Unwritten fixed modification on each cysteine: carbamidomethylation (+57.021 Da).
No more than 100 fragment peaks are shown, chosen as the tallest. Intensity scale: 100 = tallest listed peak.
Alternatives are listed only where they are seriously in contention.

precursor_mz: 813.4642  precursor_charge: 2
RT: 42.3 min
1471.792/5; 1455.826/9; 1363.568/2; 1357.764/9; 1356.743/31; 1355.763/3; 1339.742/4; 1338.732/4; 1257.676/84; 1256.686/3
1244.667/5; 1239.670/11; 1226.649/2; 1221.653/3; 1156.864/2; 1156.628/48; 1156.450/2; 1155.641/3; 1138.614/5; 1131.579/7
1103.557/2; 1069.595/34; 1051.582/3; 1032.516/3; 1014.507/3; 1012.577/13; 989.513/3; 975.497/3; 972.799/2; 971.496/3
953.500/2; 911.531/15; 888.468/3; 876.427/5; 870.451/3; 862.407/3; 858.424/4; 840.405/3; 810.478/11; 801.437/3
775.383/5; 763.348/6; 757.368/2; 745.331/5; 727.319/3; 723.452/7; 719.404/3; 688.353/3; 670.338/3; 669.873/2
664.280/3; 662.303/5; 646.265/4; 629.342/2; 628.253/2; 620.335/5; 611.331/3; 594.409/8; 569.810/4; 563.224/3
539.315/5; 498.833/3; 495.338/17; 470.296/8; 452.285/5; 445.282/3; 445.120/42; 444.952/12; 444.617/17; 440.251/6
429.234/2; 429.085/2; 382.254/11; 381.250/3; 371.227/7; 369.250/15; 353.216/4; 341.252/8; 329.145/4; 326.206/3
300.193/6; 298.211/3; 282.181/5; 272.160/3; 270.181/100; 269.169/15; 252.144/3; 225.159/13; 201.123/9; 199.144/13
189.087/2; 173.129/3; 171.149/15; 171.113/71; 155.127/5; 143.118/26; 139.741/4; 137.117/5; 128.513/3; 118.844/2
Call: AVVVTSGTTSEVLLNK(+8.01) - confident
Molecular formula: C64[13C]6H124N16[15N]2O25
Theoretical neutral mass: 1624.9127 Da
Share of listed intensity explained: 75%
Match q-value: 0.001
From protein: Glutamate/aspartate import solute-binding protein (gltI, P37902)
Residues: 155-170
Species: Escherichia coli
Measured neutral mass: 1624.914 Da
Ion assignments:
* 137.117 = y1-H2O
* 143.118 = a2
* 155.127 = y1
* 171.113 = b2
* 171.149 = internal-VV-CO
* 173.129 = internal-VT-CO
* 189.087 = internal-TS
* 199.144 = internal-VV
* 201.123 = internal-VT
* 252.144 = y2-NH3
* 269.169 = y2
* 270.181 = b3
* 282.181 = internal-VVT-H2O
* 298.211 = internal-VVV
* 300.193 = internal-VVT
* 341.252 = a4
* 369.250 = b4
* 382.254 = y3
* 429.234 = internal-SEVL
* 452.285 = b5-H2O
* 470.296 = b5
* 495.338 = y4
* 539.315 = b6-H2O
* 569.810 = y11-H2O²⁺
* 594.409 = y5
* 620.335 = y12-H2O²⁺
* 629.342 = y12²⁺
* 669.873 = y13-H2O²⁺
* 719.404 = y14-H2O²⁺
* 723.452 = y6
* 810.478 = y7
* 911.531 = y8
* 1012.577 = y9
* 1014.507 = b11-H2O
* 1032.516 = b11
* 1051.582 = y10-H2O
* 1069.595 = y10
* 1131.579 = b12
* 1138.614 = y11-H2O
* 1156.628 = y11
* 1226.649 = b13-H2O
* 1239.670 = y12-H2O
* 1244.667 = b13
* 1257.676 = y12
* 1338.732 = y13-H2O
* 1339.742 = b14-H2O
* 1356.743 = y13
* 1357.764 = b14
* 1455.826 = y14
* 1471.792 = b15

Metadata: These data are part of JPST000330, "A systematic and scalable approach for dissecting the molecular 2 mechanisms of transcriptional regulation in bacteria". Organism: Escherichia coli. Proteins were cut into peptides with trypsin. Spectra were acquired by HCD fragmentation; the instrument was LTQ Orbitrap Elite.